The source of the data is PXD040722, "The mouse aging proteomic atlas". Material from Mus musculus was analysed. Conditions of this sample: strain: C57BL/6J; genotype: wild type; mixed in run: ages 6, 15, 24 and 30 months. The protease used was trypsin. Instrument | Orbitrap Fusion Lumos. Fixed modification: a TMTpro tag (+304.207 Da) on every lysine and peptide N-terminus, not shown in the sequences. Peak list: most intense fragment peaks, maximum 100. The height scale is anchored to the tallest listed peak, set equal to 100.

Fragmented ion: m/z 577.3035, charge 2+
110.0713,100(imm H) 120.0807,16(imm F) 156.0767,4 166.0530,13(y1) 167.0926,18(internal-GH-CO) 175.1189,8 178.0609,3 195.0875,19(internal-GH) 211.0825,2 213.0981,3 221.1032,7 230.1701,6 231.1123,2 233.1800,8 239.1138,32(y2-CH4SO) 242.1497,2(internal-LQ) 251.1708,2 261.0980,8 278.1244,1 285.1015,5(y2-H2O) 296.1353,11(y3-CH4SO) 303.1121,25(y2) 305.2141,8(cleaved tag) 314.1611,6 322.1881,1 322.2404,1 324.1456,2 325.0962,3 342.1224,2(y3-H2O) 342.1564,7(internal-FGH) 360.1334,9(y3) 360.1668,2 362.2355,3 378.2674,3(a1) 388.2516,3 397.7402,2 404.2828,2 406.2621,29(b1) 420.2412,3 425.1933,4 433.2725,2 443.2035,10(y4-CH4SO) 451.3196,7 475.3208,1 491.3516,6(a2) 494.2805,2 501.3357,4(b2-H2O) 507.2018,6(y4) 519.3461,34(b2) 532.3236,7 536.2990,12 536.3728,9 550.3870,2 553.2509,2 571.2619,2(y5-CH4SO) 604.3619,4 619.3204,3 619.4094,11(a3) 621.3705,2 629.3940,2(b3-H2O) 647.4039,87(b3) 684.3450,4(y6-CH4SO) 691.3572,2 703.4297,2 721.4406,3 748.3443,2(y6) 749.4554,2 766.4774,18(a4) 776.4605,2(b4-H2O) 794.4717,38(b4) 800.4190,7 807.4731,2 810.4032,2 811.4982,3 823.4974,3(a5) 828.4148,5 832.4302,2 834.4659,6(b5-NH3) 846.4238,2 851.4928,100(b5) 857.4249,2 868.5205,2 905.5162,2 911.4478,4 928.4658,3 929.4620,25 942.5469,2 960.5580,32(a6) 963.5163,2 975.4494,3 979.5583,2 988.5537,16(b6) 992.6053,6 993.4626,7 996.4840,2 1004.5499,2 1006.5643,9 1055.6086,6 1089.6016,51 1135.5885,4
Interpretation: TLQFGHM[Oxidation], 0.99
Modifications: oxidation on M7
Monoisotopic mass: 1152.5922 Da
Precursor error: +0.2 ppm
Matched intensity: 69%
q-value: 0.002
Neutral mass: 1152.592 Da
Termini: one end was not made by the enzyme
Stretches of unproven order: none